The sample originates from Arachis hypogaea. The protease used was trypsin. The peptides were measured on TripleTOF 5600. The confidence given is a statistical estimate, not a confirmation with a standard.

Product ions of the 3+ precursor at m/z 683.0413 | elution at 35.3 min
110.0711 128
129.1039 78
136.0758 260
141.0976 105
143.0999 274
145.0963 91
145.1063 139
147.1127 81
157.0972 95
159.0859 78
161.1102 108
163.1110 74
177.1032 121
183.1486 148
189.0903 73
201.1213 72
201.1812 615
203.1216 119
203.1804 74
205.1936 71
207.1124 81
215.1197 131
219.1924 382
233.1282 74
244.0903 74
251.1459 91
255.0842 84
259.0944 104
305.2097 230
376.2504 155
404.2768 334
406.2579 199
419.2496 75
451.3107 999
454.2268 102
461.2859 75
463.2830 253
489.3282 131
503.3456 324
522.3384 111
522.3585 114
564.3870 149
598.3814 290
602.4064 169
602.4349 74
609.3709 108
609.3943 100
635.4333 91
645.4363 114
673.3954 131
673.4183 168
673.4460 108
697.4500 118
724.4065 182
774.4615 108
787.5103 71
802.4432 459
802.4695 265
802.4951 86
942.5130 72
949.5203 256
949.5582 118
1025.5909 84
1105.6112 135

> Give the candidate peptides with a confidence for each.
(+304.21)-TGPLEFVGFADSAK(+304.21)
Certainty: confident
Other possibilities: none close

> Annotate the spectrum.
{"451.31": "y1", "522.36": "y2", "609.39": "y3", "724.41": "y4", "942.51": "y6", "406.26": "b1", "463.28": "b2", "673.42": "b4", "802.47": "b5", "949.52": "b6", "1105.61": "b8", "774.46": "a5", "305.21": "cleaved tag"}

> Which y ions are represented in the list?
y1, y2, y3, y4 and y6.

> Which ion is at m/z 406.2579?
m/z 406.2579 is due to b1, that is, the first residue (T), charge 1+.